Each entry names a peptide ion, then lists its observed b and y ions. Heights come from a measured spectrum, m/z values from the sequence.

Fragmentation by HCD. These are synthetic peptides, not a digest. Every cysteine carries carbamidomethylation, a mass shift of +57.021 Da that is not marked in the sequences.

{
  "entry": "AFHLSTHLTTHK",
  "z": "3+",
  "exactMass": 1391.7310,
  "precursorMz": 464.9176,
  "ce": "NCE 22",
  "MZ": [147.113, 219.113, 356.172, 368.709, 385.219, 397.701, 419.233, 454.243, 462.749, 469.256, 486.267, 504.767, 519.291, 587.820, 599.351, 623.820, 657.336, 661.354, 794.394],
  "intensity": [159, 111, 301, 32, 63, 428, 32, 174, 238, 48, 238, 32, 539, 999, 238, 143, 32, 48, 79],
  "assignment": ["y1", "b2", "b3", "y6++", "y3", "b7++", "y7++", "b8++", "y8++", "b4", "y4", "b9++", "y9++", "y10++", "y5", "b11++", "b6", "y11++", "b7"]
}

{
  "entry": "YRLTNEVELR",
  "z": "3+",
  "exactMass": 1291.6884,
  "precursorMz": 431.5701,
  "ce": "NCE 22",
  "MZ": [175.119, 258.661, 267.655, 288.203, 320.172, 324.677, 389.198, 417.246, 433.256, 438.732, 516.314, 534.303, 645.357, 648.346, 759.400, 777.389, 876.457],
  "intensity": [60, 70, 10, 210, 30, 40, 180, 999, 30, 30, 360, 90, 80, 160, 20, 330, 10],
  "assignment": ["y1", "y4++", "b4++", "y2", "b2", "b5++", "b6++", "y3", "b3", "b7++", "y4", "b4", "y5", "b5", "y6", "b6", "b7"]
}

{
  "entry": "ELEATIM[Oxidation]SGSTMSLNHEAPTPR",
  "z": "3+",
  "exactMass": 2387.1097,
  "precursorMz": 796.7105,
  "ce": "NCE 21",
  "MZ": [243.134, 272.172, 372.177, 443.214, 470.272, 541.309, 544.261, 561.289, 626.809, 657.345, 677.333, 720.849, 749.359, 792.875, 804.381, 866.393, 891.413, 922.935, 973.459, 1008.977, 1073.499],
  "intensity": [135, 22, 123, 67, 34, 34, 90, 22, 34, 34, 45, 79, 236, 449, 22, 999, 34, 651, 550, 449, 326],
  "assignment": ["b2", "y2", "b3", "b4", "y4", "y5", "b5", "y10++", "y11++", "b6", "y12++", "y13++", "y14++", "y15++", "b7", "y16++", "b8", "y17++", "y18++", "y19++", "y20++"]
}

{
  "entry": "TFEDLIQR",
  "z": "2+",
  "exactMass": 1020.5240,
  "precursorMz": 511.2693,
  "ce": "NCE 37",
  "MZ": [175.119, 249.123, 303.178, 416.262, 493.193, 529.346, 644.373, 773.415, 920.484],
  "intensity": [190, 230, 120, 150, 20, 490, 460, 999, 100],
  "assignment": ["y1", "b2", "y2", "y3", "b4", "y4", "y5", "y6", "y7"]
}

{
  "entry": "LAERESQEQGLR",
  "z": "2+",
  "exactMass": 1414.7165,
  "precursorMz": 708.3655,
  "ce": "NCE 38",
  "MZ": [175.119, 185.128, 288.203, 314.171, 345.224, 470.272, 472.228, 473.283, 536.257, 551.784, 564.768, 599.315, 602.326, 616.305, 621.310, 651.823, 686.347, 730.384, 814.405, 817.416, 943.448, 946.459, 1071.506, 1128.528, 1241.612],
  "intensity": [999, 420, 70, 80, 260, 240, 70, 699, 30, 609, 70, 140, 230, 100, 20, 100, 160, 230, 270, 669, 539, 679, 180, 330, 150],
  "assignment": ["y1", "b2", "y2", "b3", "y3", "b4", "b8++", "y4", "b9++", "y9++", "b10++", "b5", "y5", "y10++", "b11++", "y11++", "b6", "y6", "b7", "y7", "b8", "y8", "b9", "b10", "b11"]
}